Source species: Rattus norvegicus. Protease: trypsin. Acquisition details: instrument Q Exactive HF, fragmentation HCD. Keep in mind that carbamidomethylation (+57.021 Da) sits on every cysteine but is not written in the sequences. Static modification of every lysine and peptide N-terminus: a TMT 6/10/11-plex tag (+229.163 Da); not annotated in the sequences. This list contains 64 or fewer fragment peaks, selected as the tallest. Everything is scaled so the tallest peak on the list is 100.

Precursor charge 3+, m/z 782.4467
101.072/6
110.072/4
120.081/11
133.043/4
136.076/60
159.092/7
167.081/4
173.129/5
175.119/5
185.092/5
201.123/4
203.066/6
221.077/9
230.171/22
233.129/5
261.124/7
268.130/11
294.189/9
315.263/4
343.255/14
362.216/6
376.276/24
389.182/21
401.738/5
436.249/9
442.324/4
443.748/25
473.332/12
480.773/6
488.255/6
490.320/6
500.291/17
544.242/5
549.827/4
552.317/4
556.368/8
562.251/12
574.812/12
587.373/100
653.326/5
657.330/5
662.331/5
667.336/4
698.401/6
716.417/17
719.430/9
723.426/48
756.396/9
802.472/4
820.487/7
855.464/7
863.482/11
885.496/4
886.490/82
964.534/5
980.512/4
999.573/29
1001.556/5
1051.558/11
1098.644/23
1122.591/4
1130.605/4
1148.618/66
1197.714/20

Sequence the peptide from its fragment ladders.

Precursor m/z = 782.4467, charge = 3+, neutral mass = 2344.318 Da.

Reading the y ions from the C-terminus, with water plus a proton (19.018) as the start:
y1 376.276: +357.258 = K(+229.16)
y2 490.320: +114.044 = N
y3 587.373: +97.053 = P
y4 716.417: +129.044 = E
y5 863.482: +147.065 = F
y6 964.534: +101.052 = T
y7 1051.558: +87.024 = S
y8 1148.618: +97.060 = P
What remains between the final y ion and the whole peptide (MH+)? 1196.71 = a stretch that the mass alone does not identify

In the b series, reading runs from the N-terminus and begins at a proton (1.007):
b1 343.255: +342.248 = L/I with the terminal +229.16
b? 723.426: +380.171 = a stretch that the mass alone does not identify
b? 886.490: +163.064 = Y
b? 999.573: +113.083 = L/I
b? 1098.644: +99.071 = V
b? 1197.714: +99.070 = V

Combined: L<gap 380.171>YLVVPSTFEPNK. These steps give only the mass of each gap. Mass does not tell L from I, so L stands for either.

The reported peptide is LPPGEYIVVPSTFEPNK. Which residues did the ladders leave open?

- PPGE: calculated 380.170, observed 380.171
The peptide's calculated mass is 2344.308 Da.

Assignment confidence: 99%
Interpreted peaks: 120.081 immonium F, 136.076 immonium Y, 167.081 PS-18 internal, 185.092 PS internal, 230.171 whole tag, 294.189 y3^2, 315.263 a1, 343.255 b1, 376.276 y1, 490.320 y2, 544.242 PPGEY internal, 562.251 PSTFE internal, 574.812 y8^2, 587.373 y3, 657.330 PPGEYI internal, 698.401 y4-18, 716.417 y4, 723.426 b5, 863.482 y5, 886.490 b6, 964.534 y6, 999.573 b7, 1051.558 y7, 1098.644 b8, 1130.605 y8-18, 1148.618 y8, 1197.714 b9